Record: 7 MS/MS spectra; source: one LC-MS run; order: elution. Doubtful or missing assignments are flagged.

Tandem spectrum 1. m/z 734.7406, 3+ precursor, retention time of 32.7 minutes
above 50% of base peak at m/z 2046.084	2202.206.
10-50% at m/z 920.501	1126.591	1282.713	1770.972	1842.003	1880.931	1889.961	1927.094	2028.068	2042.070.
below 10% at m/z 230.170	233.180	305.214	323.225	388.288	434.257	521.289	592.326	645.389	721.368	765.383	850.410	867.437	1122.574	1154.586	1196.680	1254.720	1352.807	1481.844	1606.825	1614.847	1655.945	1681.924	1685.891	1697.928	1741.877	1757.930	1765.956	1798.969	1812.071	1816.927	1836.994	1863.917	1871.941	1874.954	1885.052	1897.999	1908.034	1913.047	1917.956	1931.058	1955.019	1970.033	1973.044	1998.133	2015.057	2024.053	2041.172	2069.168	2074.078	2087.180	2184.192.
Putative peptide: [+304.2071]-ESAEEK[+304.2071]PK[+304.2071]DAAD
How sure: almost certain
Intensity explained: 33%; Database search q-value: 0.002; Protein: Brain acid soluble protein 1 (Basp1, Q05175); Peptide ends: one end was not made by the enzyme; Order taken from the database: P7-K8
Labelled peaks:
  305.214 whole tag
  434.257 b(1)
  521.289 b(2)
  592.326 b(3)
  721.368 b(4)
  850.410 b(5)
  920.501 y(6)
  1254.720 a(6)
  1282.713 b(6)
  1352.807 y(7)
  1481.844 y(8)
  1681.924 y(10)
  1812.071 b(8)
  1927.094 b(9)
  1998.133 b(10)
  2041.172 a(11)
  2069.168 b(11)
  2202.206 prec

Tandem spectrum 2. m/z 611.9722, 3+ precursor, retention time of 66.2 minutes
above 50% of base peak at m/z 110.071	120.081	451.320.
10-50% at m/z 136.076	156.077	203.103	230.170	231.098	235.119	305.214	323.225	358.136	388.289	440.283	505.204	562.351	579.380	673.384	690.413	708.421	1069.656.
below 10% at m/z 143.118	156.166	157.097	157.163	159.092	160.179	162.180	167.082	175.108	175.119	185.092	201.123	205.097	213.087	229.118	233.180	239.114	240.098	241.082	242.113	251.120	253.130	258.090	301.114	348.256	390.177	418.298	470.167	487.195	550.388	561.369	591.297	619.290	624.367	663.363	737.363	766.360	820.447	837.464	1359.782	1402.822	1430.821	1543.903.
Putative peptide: FGGQDIFMTEEQK[+304.2071]
How sure: almost certain
Intensity explained: 45%; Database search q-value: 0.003; Order taken from the database: F1-G2, G3-Q4, I6-T9
Labelled peaks:
  120.081 immonium F
  205.097 b(2)
  301.114 int. GQD
  305.214 whole tag
  358.136 int. GGQD
  390.177 b(4)
  451.320 y(1)
  487.195 b(5)-H2O
  505.204 b(5)
  561.369 y(2)-H2O
  562.351 y(2)-NH3
  579.380 y(2)
  690.413 y(3)-H2O
  708.421 y(3)
  837.464 y(4)

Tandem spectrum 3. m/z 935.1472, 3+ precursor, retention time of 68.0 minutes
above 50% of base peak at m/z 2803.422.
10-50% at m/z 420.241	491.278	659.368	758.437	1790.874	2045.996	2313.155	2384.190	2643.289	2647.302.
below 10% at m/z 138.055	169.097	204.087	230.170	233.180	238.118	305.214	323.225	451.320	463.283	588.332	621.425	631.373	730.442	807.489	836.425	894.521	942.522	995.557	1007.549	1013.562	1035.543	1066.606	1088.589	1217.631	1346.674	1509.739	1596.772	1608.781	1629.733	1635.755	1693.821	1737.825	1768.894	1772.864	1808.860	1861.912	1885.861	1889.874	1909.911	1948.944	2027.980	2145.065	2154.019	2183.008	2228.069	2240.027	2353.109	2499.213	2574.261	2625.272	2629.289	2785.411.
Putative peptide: [+304.2071]-DAPAVPSAPPSYEEATSGEGLK[+304.2071] with a sodium ion in place of a proton (+21.982 Da); the site is not settled
How sure: highly likely
Protein: Protein lifeguard 2 (Faim2, O88407)
Labelled peaks:
  169.097 int. AP
  305.214 whole tag
  420.241 b(1)
  451.320 y(1)
  463.283 a(2)
  491.278 b(2)
  588.332 b(3)
  621.425 y(3)
  631.373 a(4)
  659.368 b(4)
  730.442 a(5)
  758.437 b(5)
  807.489 y(5)
  894.521 y(6)
  942.522 b(7)
  1013.562 b(8)
  1066.606 y(8)
  1346.674 y(10)
  1509.739 y(11)
  1596.772 y(12)
  1608.781 b(13)
  1693.821 y(13)
  1737.825 b(14)
  1772.864 y(14)-H2O
  1790.874 y(14)
  1808.860 b(15)
  1861.912 y(15)
  1909.911 b(16)
  1948.944 y(16)
  2027.980 y(17)-H2O
  2045.996 y(17)
  2145.065 y(18)
  2183.008 b(19)
  2240.027 b(20)
  2313.155 y(20)
  2353.109 b(21)
  2384.190 y(21)
  2803.422 prec

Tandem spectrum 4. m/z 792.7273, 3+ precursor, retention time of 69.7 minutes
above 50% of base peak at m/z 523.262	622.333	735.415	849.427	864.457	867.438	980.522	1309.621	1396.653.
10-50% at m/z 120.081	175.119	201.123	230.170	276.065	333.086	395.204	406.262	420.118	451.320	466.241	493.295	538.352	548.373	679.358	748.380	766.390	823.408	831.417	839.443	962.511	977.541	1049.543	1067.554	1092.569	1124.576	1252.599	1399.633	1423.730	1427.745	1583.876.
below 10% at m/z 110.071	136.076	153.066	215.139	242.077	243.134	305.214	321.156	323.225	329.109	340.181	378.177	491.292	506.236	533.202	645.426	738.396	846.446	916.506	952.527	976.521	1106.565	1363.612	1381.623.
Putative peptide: [+304.2071]-TSEGSTLSGC[+57.0215]DIELVGAGYR
How sure: almost certain
Intensity explained: 75%; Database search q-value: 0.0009; Peptide ends: one end was not made by the enzyme; Order taken from the database: L14-V15, G18-Y19
Labelled peaks:
  136.076 immonium Y
  175.119 y(1)
  201.123 int. LS
  215.139 int. TL
  243.134 int. IE
  276.065 int. C[+57.0215]D
  305.214 whole tag
  321.156 y(2)-NH3
  333.086 int. GC[+57.0215]D
  378.177 y(3)-NH3
  395.204 y(3)
  406.262 b(1)
  420.118 int. SGC[+57.0215]D
  466.241 y(4)
  493.295 b(2)
  506.236 y(5)-NH3
  523.262 y(5)
  622.333 b(3)
  679.358 b(4)
  735.415 y(7)
  738.396 a(5)
  748.380 b(5)-H2O
  766.390 b(5)
  839.443 a(6)
  846.446 y(8)-H2O
  864.457 y(8)
  867.438 b(6)
  952.527 a(7)
  962.511 b(7)-H2O
  977.541 y(9)
  980.522 b(7)
  1049.543 b(8)-H2O
  1067.554 b(8)
  1092.569 y(10)
  1106.565 b(9)-H2O
  1124.576 b(9)
  1252.599 y(11)
  1309.621 y(12)
  1381.623 b(11)-H2O
  1396.653 y(13)
  1399.633 b(11)

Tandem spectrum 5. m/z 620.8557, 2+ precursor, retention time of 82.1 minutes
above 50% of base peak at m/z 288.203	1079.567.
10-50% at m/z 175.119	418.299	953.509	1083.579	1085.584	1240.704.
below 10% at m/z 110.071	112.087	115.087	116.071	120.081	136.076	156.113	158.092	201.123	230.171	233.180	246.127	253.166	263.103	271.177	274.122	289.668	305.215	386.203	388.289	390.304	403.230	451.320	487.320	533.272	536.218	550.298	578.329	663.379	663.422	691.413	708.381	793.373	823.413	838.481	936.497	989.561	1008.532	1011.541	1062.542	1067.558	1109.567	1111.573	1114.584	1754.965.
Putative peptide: [+304.2071]-IC[+57.0215]IFDIR
How sure: almost certain
Intensity explained: 60%; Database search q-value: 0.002; Protein: Dmx-like 2 (Dmxl2, F1M3W5); Peptide ends: one end was not made by the enzyme; Order taken from the database: none
Labelled peaks:
  112.087 immonium R-NH3
  120.081 immonium F
  158.092 y(1)-NH3
  175.119 y(1)
  246.127 int. C[+57.0215]I-CO
  263.103 int. FD
  271.177 y(2)-NH3
  274.122 int. C[+57.0215]I
  288.203 y(2)
  305.215 whole tag
  386.203 y(3)-NH3
  390.304 a(1)
  403.230 y(3)
  418.299 b(1)
  533.272 y(4)-NH3
  536.218 int. C[+57.0215]IFD
  550.298 y(4)
  578.329 b(2)
  663.379 y(5)
  663.422 a(3)
  691.413 b(3)
  823.413 y(6)
  838.481 b(4)
  953.509 b(5)
  1240.704 prec

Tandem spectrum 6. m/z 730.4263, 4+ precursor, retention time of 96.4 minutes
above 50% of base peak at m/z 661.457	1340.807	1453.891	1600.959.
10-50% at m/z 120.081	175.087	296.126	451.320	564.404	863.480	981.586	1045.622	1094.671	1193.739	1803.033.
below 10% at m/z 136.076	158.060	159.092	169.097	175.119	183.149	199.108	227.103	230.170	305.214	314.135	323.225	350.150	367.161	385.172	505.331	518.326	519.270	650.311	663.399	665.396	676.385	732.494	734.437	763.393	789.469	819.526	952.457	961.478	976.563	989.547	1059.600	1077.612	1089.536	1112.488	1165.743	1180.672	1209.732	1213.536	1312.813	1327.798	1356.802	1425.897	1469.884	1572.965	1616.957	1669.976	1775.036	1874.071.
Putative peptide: [+304.2071]-K[+304.2071]EDLVFIFW[+15.9949]APESAPLK[+304.2071]
How sure: more likely than not
Labelled peaks:
  120.081 immonium F
  159.092 immonium W
  169.097 int. AP
  199.108 int. PE-CO
  227.103 int. PE
  296.126 int. PES-H2O
  305.214 whole tag
  314.135 int. PES
  350.150 int. FW[+15.9949]
  385.172 int. APES
  451.320 y(1)
  564.404 y(2)
  661.457 y(3)
  732.494 y(4)
  819.526 y(5)
  863.480 y(12)^2
  981.586 b(3)
  1045.622 y(7)
  1094.671 b(4)
  1165.743 a(5)
  1193.739 b(5)
  1312.813 a(6)
  1340.807 b(6)
  1425.897 a(7)
  1453.891 b(7)
  1572.965 a(8)
  1600.959 b(8)
  1775.036 a(9)
  1803.033 b(9)
  1874.071 b(10)

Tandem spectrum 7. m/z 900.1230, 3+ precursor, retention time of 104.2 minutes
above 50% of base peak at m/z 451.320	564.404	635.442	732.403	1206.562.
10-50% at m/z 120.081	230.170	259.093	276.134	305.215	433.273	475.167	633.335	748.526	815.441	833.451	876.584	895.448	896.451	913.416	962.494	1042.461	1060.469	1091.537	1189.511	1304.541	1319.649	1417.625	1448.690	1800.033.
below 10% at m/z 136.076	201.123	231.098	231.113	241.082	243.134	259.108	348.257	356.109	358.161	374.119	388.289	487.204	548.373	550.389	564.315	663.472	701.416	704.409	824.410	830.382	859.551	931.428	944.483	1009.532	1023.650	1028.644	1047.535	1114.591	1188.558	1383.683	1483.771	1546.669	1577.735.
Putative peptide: [+304.2071]-QMS[+79.9663]VTEEDLEEFQLALK[+304.2071]
How sure: almost certain
Intensity explained: 81%; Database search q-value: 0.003; Protein: N-terminal EF-hand calcium-binding protein 1 (Necab1, Q9ESB5); Order taken from the database: S3-V4
Labelled peaks:
  120.081 immonium F
  201.123 int. VT
  231.098 int. TE
  241.082 int. EE-H2O
  243.134 int. LE
  259.093 int. EE
  276.134 int. FQ
  305.215 whole tag
  356.109 int. EED-H2O
  358.161 int. EDL
  374.119 int. EED
  433.273 b(1)
  451.320 y(1)
  475.167 int. TEED
  487.204 int. EEDL
  564.315 b(2)
  564.404 y(2)
  633.335 b(3)-H3PO4
  635.442 y(3)
  732.403 b(4)-H3PO4
  748.526 y(4)
  830.382 b(4)
  833.451 b(5)-H3PO4
  859.551 y(5)-NH3
  876.584 y(5)
  913.416 b(5)-H2O
  931.428 b(5)
  962.494 b(6)-H3PO4
  1023.650 y(6)
  1042.461 b(6)-H2O
  1060.469 b(6)
  1091.537 b(7)-H3PO4
  1189.511 b(7)
  1206.562 b(8)-H3PO4
  1304.541 b(8)
  1319.649 b(9)-H3PO4
  1417.625 b(9)
  1448.690 b(10)-H3PO4
  1546.669 b(10)
  1577.735 b(11)-H3PO4

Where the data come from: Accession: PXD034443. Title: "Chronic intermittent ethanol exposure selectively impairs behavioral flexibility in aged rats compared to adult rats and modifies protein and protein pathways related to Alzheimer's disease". The origin of the sample is Rattus norvegicus. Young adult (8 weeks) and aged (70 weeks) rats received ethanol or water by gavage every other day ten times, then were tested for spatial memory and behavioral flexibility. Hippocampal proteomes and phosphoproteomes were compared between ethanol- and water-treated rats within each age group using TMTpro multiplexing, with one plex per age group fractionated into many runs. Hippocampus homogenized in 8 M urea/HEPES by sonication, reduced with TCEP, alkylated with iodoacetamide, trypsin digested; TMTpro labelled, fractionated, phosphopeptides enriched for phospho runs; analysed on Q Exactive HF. Sample details: material: hippocampus; time: young adult (8 weeks old at start); tmt mix: ethanol gavage and water gavage rats; fraction: 15. Peptides were produced with trypsin as the protease. The data come from Q Exactive HF.